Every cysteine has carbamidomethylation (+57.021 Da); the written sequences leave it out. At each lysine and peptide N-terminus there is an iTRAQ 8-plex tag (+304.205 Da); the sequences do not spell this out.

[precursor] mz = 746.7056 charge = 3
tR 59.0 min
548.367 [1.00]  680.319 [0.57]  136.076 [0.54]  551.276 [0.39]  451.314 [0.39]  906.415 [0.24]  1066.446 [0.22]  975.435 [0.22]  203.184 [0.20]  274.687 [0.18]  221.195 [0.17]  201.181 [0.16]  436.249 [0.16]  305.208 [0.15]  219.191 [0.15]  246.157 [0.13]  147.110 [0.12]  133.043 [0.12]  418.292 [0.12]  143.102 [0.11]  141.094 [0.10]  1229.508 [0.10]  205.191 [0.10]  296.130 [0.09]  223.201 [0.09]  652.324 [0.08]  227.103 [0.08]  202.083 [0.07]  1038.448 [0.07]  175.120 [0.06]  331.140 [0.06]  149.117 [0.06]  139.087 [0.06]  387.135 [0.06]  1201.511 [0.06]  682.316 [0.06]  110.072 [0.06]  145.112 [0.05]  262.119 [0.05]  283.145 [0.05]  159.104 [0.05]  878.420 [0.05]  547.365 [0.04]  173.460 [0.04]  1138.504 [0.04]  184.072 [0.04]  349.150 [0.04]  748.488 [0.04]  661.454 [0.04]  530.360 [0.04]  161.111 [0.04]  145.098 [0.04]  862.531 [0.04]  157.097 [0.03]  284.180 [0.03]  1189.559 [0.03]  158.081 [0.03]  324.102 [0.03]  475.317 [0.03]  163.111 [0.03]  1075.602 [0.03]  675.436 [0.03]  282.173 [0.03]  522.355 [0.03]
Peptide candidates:
#1 MDEPECYFNSLPK [99%]
Mods: only the fixed ones
Precursor error: -0.4 ppm
Bonds covered: 11 of 12
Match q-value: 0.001
Measured neutral mass: 2237.095 Da
Stretches of unproven order: P4-E5
Peak identities:
133.043,imm. C(cam)
136.076,imm. Y
184.072,int(NS-H2O)
202.083,int(NS)
227.103,int(EP)
262.119,int(FN)
274.687,y2^2+
324.102,int(CY)
331.140,int(FNS-H2O)
349.150,int(FNS)
387.135,int(PEC)
436.249,b1
451.314,y1
530.360,y2-H2O
548.367,y2
551.276,b2
652.324,a3
661.454,y3
680.319,b3
748.488,y4
862.531,y5
878.420,a5
906.415,b5
1038.448,a6
1066.446,b6
1201.511,a7
1229.508,b7

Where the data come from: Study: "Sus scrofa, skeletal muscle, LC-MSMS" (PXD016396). The material is from Sus scrofa domesticus. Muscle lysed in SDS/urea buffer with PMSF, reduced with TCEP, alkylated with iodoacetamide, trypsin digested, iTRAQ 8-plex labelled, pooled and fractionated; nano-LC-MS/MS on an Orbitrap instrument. The sample: run type: fraction series; strain: Duroc x Landrace x Large White crossbred; material: longissimus dorsi skeletal muscle; multiplexed diets: control (1.31% lysine), lysine deficiency (0.83% lysine), lysine rescue, pooled reference; fraction: 12. Proteins were subjected to digestion with trypsin. Peptides were fragmented with HCD and the spectra were recorded on Orbitrap Fusion.